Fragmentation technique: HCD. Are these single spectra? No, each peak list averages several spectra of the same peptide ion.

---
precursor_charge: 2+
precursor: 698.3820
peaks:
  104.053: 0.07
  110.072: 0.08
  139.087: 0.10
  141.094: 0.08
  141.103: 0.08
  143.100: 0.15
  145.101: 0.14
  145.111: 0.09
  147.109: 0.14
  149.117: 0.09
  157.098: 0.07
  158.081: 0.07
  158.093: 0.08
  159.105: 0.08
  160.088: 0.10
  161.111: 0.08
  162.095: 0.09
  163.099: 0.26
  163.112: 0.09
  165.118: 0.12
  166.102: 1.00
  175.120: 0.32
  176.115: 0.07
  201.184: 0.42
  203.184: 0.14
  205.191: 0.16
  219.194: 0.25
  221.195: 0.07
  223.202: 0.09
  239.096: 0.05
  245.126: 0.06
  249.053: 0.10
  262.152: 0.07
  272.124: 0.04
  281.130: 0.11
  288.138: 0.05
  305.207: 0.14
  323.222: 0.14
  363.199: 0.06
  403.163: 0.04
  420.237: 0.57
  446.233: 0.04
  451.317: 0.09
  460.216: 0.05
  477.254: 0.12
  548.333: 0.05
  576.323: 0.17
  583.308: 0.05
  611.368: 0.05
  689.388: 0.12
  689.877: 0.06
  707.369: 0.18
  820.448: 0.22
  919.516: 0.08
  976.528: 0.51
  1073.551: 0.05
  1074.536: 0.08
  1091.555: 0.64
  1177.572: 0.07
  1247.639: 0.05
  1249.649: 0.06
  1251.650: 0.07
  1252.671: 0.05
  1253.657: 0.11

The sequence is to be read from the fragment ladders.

At charge 2+, a precursor m/z of 698.3820 gives a neutral mass of 1394.749 Da.

Beginning at water plus a proton (19.018), read the y ions from the C-terminus:
y1 175.120: +156.102 = R
y2 262.152: +87.032 = S
y3 363.199: +101.047 = T
y? 689.388: +326.189 = an unassigned stretch
y? 976.528: +287.140 = possibly M + R, or T + W
Subtract the last y ion from the whole peptide (MH+): 419.23 = perhaps D, after taking off the terminal +304.21

b ladder, read from the N-terminal end, beginning with a proton (1.007):
b1 420.237: +419.230 = perhaps D, after taking off the terminal +304.21
b2 477.254: +57.017 = G
b3 576.323: +99.069 = V
b4 707.369: +131.046 = M
b5 820.448: +113.079 = L/I
b6 919.516: +99.068 = V

Between the cleavages of b 919.516 and y 363.199, by the precursor mass: 114.05 = N

These steps get as far as [419.230 Da]GVMLVNTSR, leaving the gaps open. L is written for L/I.

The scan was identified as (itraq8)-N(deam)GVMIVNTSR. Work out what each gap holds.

419.230: (itraq8)-N(deam), 419.232 by calculation
Peptide mass: 1394.749 Da (calculated).

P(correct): 99%
Labelled peaks: 104.053: immonium M | 158.093: y1-NH3 | 175.120: y1 | 245.126: y2-NH3 | 262.152: y2 | 288.138: GVM internal | 305.207: cleaved tag | 363.199: y3 | 420.237: b1 | 460.216: b2-NH3 | 477.254: b2 | 548.333: a3 | 576.323: b3 | 689.388: y6 | 689.877: precursor-NH3++ | 707.369: b4 | 820.448: b5 | 919.516: b6 | 976.528: y9